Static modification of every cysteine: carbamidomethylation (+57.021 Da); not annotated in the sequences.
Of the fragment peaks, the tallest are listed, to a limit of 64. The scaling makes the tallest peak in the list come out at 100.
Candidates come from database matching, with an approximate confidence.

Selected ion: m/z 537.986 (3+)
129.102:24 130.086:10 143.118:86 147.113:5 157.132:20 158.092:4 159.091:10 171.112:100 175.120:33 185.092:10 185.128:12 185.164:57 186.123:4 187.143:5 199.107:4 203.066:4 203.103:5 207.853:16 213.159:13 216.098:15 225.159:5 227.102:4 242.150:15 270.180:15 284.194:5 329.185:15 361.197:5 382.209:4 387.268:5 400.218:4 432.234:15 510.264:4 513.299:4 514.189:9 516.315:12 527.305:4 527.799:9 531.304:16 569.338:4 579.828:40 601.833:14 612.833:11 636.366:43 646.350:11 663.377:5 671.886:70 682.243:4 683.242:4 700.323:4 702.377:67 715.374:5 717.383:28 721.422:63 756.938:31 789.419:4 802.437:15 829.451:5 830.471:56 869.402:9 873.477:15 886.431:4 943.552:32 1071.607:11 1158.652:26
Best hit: VAVALSQLKGEEVLR, confident, 99%
Calculated mass: 1610.9356 Da
Intensity explained: 73%
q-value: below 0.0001
Matched peaks: a2+ = 143.118, AL-CO internal = 157.132, y1-NH3+ = 158.092, b2+ = 171.112, y1+ = 175.120, AL internal = 185.128, VL-CO internal = 185.164, KG internal = 186.123, VL internal = 213.159, SQ internal = 216.098, QL internal = 242.150, b3+ = 270.180, VAL internal = 284.194, y3+ = 387.268, ALSQ internal = 400.218, y4+ = 516.315, y9-H2O++ = 527.305, y9-NH3++ = 527.799, y10++ = 579.828, y11++ = 636.366, y12-NH3++ = 663.377, y12++ = 671.886, y6+ = 702.377, y13++ = 721.422, y14++ = 756.938, y7+ = 830.471, y8+ = 943.552, y9+ = 1071.607, y10+ = 1158.652

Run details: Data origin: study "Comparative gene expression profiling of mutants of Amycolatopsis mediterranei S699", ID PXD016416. Sample species: Amycolatopsis mediterranei S699. Enzyme: trypsin. The spectra were recorded on Q Exactive.